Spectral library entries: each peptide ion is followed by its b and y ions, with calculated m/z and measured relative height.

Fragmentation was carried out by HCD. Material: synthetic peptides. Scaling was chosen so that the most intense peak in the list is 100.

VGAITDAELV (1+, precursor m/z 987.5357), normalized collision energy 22
228.134 2 b3+
341.218 4 b4+
442.266 7 b5+
546.277 2 y5+
557.293 17 b6+
628.330 27 b7+
647.325 15 y6+
757.373 97 b8+
760.409 4 y7+
831.446 2 y8+
870.457 100 b9+

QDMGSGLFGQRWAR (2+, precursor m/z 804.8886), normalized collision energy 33
175.119 23 y1+
244.093 8 b2+
246.156 3 y2+
375.133 2 b3+
432.235 6 y3+
460.746 1 y7++
545.799 4 y9++
589.315 3 y10++
617.826 3 y11++
683.346 100 y12++
717.833 2 b13++
740.859 4 y13++
920.485 2 y7+
1177.542 2 b11+
1234.644 1 y11+
1363.621 2 b12+
1434.658 5 b13+

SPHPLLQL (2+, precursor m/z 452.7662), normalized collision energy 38
132.102 66 y1+
185.092 5 b2+
260.160 4 y2+
266.648 4 b5++
322.151 100 b3+
419.204 27 b4+
532.288 72 b5+
645.372 22 b6+
773.430 2 b7+

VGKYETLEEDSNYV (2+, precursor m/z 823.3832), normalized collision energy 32
118.086 11 y1+
157.097 6 b2+
281.150 100 y2+
285.192 23 b3+
395.193 8 y3+
448.255 37 b4+
460.740 4 b8++
577.298 52 b5+
582.775 25 b10++
626.291 10 b11++
678.346 35 b6+
683.312 9 b12++
764.844 14 b13++
791.430 59 b7+
920.472 44 b8+
1049.515 31 b9+
1164.542 30 b10+
1251.574 18 b11+
1365.617 55 b12+

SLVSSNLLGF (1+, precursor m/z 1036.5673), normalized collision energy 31
166.086 3 y1+
201.123 35 b2+
300.192 33 b3+
336.192 7 y3+
387.224 22 b4+
449.276 6 y4+
474.256 5 b5+
588.299 23 b6+
701.383 100 b7+
814.467 11 b8+

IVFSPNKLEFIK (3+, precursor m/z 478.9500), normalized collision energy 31
147.113 16 y1+
213.160 24 b2+
260.197 6 y2+
407.265 6 y3+
446.269 3 y7++
494.795 100 y8++
536.308 6 y4+
538.311 46 y9++
611.845 55 y10++
649.392 10 y5+
661.379 29 y11++
777.487 9 y6+
891.530 8 y7+
988.583 34 y8+
1075.615 9 y9+
1175.646 2 b10+

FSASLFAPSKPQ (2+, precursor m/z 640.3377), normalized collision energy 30
147.076 11 y1+
235.108 15 b2+
244.129 45 y2+
306.145 5 b3+
372.224 8 y3+
393.177 12 b4+
459.256 4 y4+
506.261 8 b5+
556.309 100 y5+
627.346 57 y6+
653.329 2 b6+
724.366 2 b7+
774.414 58 y7+
887.499 13 y8+
974.531 13 y9+
1045.568 6 y10+
1132.600 2 y11+
1133.599 1 b11+

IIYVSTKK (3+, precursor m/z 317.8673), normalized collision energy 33
147.113 37 y1+
227.175 9 b2+
275.208 59 y2+
376.255 26 y3+
463.287 100 y4+
562.356 63 y5+
725.419 32 y6+

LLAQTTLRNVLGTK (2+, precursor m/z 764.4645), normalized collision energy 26
147.113 37 y1+
227.175 41 b2+
248.160 26 y2+
298.213 8 b3+
305.182 89 y3+
418.266 55 y4+
506.301 20 b9++
527.319 5 b5+
555.835 10 b10++
615.862 27 y11++
651.380 100 y12++
707.922 30 y13++
787.478 7 y7+
897.552 7 b8+
900.562 9 y8+
1001.610 27 y9+
1102.658 38 y10+
1110.663 49 b10+
1223.747 73 b11+
1230.716 21 y11+
1280.769 32 b12+
1301.754 27 y12+
1381.816 24 b13+

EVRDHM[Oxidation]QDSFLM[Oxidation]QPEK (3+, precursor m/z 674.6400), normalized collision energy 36
147.113 22 y1+
276.155 11 y2+
319.156 38 b5++
373.208 100 y3+
385.219 7 b3+
392.674 21 b6++
456.703 12 b7++
500.246 26 b4+
501.267 11 y4+
514.217 25 b8++
557.733 22 b9++
631.267 21 b10++
637.305 69 b5+
648.302 20 y5+
687.809 12 b11++
761.386 19 y6+
761.837 5 y12++
784.341 12 b6+
908.455 9 y7+
912.399 2 b7+
995.487 16 y8+
1027.426 4 b8+
1110.514 9 y9+
1238.572 2 y10+
1261.527 2 b10+